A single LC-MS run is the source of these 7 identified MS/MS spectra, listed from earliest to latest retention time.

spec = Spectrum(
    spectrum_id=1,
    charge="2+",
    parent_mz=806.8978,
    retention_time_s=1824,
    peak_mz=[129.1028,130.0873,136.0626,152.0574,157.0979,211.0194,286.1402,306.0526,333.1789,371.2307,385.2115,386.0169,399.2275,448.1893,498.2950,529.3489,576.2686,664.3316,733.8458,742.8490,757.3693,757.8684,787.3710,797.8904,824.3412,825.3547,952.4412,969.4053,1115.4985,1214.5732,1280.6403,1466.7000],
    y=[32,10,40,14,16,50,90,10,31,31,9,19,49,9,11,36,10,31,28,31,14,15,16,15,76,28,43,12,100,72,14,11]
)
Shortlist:
#1 VGEIVYKPEAGDADK and a sodium ion in place of a proton (+21.982 Da), position not fixed by the fragments 0.90
Measured neutral mass: 1611.781 Da
Matched peaks: y_10 (1115.4985), b_3 (286.1402), y_8 (824.3412), y_11 (1214.5732), b_4 (399.2275), y_9 (952.4412), a_2 (129.1028), y_12(2+) (664.3316), y_3 (333.1789), a_4 (371.2307), b_14(2+) (733.8458), b_2 (157.0979), precursor-H2O(2+) (797.8904), y_14(2+) iso1 (757.8684), b_12 (1280.6403), y_14(2+) (757.3693), b_14 (1466.7000), b_5 (498.2950), y_1-NH3 (130.0873), y_6 (576.2686)

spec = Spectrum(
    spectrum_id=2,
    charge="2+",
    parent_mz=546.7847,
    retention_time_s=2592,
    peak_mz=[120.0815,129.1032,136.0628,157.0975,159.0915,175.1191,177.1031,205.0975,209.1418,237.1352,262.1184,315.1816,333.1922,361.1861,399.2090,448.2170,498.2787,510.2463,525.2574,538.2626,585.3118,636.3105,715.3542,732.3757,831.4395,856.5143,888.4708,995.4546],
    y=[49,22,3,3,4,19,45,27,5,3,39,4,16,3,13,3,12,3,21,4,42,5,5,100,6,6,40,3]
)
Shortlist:
#1 GFGVFSVSHR 0.99
Modified residues: none | Calculated monoisotopic mass: 1091.5512 Da | Precursor error: +3.3 ppm | Bond coverage: 7 of 9 | Measured neutral mass: 1091.555 Da | Residues whose order the peaks leave open: G1-F2, S8-H9
Matched peaks: y_6 (732.3757), imm F (120.0815), a_2 (177.1031), y_5 (585.3118), y_8 (888.4708), b_3 (262.1184), b_2 (205.0975), internal-GV-CO (129.1032), y_1 (175.1191), a_4 (333.1922), y_3 (399.2090), y_4 (498.2787), y_7 (831.4395), y_6-NH3 (715.3542), precursor-NH3(2+) (538.2626), b_4 (361.1861), internal-GV (157.0975)

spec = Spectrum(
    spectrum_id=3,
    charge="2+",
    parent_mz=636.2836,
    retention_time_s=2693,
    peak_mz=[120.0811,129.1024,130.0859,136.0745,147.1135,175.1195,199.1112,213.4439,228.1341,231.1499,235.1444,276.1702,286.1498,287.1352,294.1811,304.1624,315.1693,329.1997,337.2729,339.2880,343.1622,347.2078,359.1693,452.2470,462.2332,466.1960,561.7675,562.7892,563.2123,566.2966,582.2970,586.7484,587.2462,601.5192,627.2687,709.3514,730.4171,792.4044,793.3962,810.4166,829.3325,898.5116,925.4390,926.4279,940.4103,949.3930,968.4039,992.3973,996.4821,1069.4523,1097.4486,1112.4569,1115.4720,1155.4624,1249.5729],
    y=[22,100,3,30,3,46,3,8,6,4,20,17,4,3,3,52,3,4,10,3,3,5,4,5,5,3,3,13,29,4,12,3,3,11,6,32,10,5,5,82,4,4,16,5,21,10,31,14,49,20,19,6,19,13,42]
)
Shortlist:
#1 VYYDLYEER and a sodium ion in place of a proton (+21.982 Da), position not fixed by the fragments 0.90
Measured neutral mass: 1270.553 Da
Matched peaks: y_2 (304.1624), y_1 (175.1195), y_5 (709.3514), b_7 (968.4039), imm Y (136.0745), b_4 (563.2123), a_7 (940.4103), a_8 (1069.4523), a_2 (235.1444), b_8 (1097.4486), y_7-NH3 (992.3973), y_8-NH3 (1155.4624), y_2-H2O (286.1498), y_6-NH3 (829.3325), y_8(2+) iso1 (587.2462), y_8(2+) (586.7484), y_2-NH3 (287.1352)

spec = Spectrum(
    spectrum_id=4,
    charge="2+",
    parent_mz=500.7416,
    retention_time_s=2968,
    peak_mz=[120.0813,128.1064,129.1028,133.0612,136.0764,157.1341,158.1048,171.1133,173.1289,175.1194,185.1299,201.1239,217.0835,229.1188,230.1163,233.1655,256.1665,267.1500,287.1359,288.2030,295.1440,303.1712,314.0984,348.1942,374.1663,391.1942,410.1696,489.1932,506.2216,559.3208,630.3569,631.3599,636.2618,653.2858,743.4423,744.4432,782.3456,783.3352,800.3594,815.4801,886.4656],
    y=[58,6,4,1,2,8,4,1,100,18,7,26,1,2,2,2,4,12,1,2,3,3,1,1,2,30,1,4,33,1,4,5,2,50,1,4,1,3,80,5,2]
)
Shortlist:
#1 SLFFDSER 0.99
Modified residues: none | Calculated monoisotopic mass: 999.4662 Da | Precursor error: +2.5 ppm | Bond coverage: 5 of 7 | Measured neutral mass: 999.469 Da | Residues whose order the peaks leave open: S1-L2, S6-E7
Matched peaks: a_2 (173.1289), y_6 (800.3594), imm F (120.0813), y_5 (653.2858), y_4 (506.2216), y_3 (391.1942), b_2 (201.1239), y_1 (175.1194), internal-FF-CO (267.1500), y_4-NH3 (489.1932), y_6-NH3 (783.3352), internal-FF (295.1440), y_3-NH3 (374.1663), y_5-NH3 (636.2618), internal-SE (217.0835), y_2-NH3 (287.1359), y_6-H2O (782.3456), b_3 (348.1942), internal-FFD (410.1696)

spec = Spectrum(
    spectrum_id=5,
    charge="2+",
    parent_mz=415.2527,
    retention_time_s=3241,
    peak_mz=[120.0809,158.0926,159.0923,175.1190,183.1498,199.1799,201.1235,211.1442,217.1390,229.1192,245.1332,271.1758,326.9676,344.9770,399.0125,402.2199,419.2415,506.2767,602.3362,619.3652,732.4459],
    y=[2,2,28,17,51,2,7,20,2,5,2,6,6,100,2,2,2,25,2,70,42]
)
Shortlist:
#1 PLLSMLR 0.99
Modified residues: none | Calculated monoisotopic mass: 828.4891 Da | Precursor error: +2.0 ppm | Bond coverage: 5 of 6 | Measured neutral mass: 828.491 Da | Residues whose order the peaks leave open: M5-L6
Matched peaks: y_5 (619.3652), a_2 (183.1498), y_6 (732.4459), y_4 (506.2767), b_2 (211.1442), y_1 (175.1190), internal-LS (201.1235), y_2-NH3 (271.1758), y_3 (419.2415), y_5-NH3 (602.3362), internal-ML-CO (217.1390), y_1-NH3 (158.0926), internal-ML (245.1332), y_3-NH3 (402.2199)

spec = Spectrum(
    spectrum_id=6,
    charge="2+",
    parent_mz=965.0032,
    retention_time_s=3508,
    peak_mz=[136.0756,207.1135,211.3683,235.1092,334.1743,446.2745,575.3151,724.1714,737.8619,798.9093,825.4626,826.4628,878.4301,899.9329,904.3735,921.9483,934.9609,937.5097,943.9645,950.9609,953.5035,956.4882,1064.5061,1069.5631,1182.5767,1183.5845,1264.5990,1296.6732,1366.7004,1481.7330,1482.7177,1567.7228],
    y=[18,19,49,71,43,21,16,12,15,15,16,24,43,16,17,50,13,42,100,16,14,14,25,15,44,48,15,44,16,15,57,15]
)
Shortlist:
#1 YAVLDALNDQHIETLGR isolated at M+1 0.99
Modified residues: none | Calculated monoisotopic mass: 1926.9799 Da | Bond coverage: 9 of 16 | Measured neutral mass: 1927.992 Da (M+1 peak) | Residues whose order the peaks leave open: Y1-A2, A6-L7, N8-D9, H11-I12, T14-R17
Matched peaks: b_2 (235.1092), b_13 (1482.7177), y_10 iso1 (1183.5845), y_10 (1182.5767), b_3 (334.1743), y_7 iso1 (826.4628), y_4 (446.2745), a_2 (207.1135), imm Y (136.0756), y_12 (1366.7004), y_5 (575.3151), y_7 (825.4626), y_13 (1481.7330), y_8 (953.5035)

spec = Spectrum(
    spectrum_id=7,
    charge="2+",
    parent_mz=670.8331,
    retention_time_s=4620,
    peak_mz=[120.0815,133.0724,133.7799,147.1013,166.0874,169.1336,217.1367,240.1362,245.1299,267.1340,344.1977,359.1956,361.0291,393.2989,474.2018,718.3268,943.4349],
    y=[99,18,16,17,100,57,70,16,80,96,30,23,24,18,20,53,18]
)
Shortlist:
#1 IMNDPFVGSLTF 0.90
Modified residues: none | Calculated monoisotopic mass: 1339.6482 Da | Precursor error: +2.6 ppm | Bond coverage: 5 of 11 | Measured neutral mass: 1339.652 Da | Residues whose order the peaks leave open: I1-M2, N3-D4, P5-F6, V7-L10
Matched peaks: y_1 (166.0874), imm F (120.0815), y_2 (267.1340), b_2 (245.1299), a_2 (217.1367), b_6 (718.3268), internal-PFV (344.1977), internal-GSLT (359.1956), b_4 (474.2018), b_9-H2O (943.4349)

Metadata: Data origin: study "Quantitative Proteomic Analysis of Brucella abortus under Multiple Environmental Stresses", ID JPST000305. This sample is of Brucella abortus origin. Enzymatic digestion was performed using trypsin. Spectrometer: Q Exactive.